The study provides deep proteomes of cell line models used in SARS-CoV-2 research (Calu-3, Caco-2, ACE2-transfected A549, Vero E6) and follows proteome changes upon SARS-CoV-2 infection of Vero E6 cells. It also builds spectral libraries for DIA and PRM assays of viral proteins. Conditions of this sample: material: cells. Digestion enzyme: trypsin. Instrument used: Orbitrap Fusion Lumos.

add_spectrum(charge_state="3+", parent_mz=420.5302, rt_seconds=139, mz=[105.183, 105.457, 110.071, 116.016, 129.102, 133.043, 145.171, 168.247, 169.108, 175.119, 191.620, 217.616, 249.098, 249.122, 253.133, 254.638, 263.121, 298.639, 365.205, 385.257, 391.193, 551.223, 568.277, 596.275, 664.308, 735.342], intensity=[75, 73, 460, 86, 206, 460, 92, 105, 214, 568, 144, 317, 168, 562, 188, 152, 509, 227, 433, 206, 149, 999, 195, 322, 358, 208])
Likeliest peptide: RAHC[Carbamidomethyl]AIC[Carbamidomethyl]TDR
Confidence: confident
Formula: C48H82N20O16S2
Mass error: +2.3 ppm
Matched intensity: 65%
Bond coverage: 6 of 9
Precursor neutral mass: 1258.569 Da
Stretches of unproven order: R1-H3, T8-D9
Peak assignments: 551.223 (y4) | 175.119 (y1) | 263.121 (b4^2) | 133.043 (imm C(cam)) | 110.071 (imm H) | 365.205 (b3) | 664.308 (y5) | 596.275 (b5) | 298.639 (b5^2) | 735.342 (y6) | 568.277 (a5) | 391.193 (y3)